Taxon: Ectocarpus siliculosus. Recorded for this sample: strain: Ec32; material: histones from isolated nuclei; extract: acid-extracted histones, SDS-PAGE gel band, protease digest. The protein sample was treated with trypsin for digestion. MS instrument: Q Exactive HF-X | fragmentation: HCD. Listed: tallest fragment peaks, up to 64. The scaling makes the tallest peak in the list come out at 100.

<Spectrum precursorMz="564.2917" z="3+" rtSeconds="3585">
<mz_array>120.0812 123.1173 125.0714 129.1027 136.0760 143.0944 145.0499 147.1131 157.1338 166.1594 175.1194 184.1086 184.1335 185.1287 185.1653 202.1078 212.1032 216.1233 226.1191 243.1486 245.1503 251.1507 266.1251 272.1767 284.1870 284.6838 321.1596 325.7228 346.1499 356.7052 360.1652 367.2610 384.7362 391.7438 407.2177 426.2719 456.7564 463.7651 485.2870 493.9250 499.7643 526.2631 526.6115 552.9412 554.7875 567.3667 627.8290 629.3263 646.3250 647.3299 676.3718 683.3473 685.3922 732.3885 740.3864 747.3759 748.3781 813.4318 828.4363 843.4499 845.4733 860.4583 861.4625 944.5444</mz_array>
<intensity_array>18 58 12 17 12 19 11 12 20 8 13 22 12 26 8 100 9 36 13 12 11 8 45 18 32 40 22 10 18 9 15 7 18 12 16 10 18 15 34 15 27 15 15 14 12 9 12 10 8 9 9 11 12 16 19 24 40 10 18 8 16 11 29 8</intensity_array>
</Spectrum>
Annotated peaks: y1 +K at 147.1131; y2 +C(+71.04) at 321.1596; y5 +ELI at 676.3718; y6 +H at 813.4318; y6++ at 407.2177; y7++ +V at 456.7564; y11++ at 627.8290; y13++ +PQ at 740.3864; y13+++ at 493.9250; b2 +NP at 212.1032; y1-H2O at 129.1027; y12-NH3++ at 683.3473; a2 at 184.1086
Possible identities:
1. NPPQGGDLVHELIC(+71.04)K | possible, 40%
2. none of these | possible, 60%
Neutral mass: 1689.853 Da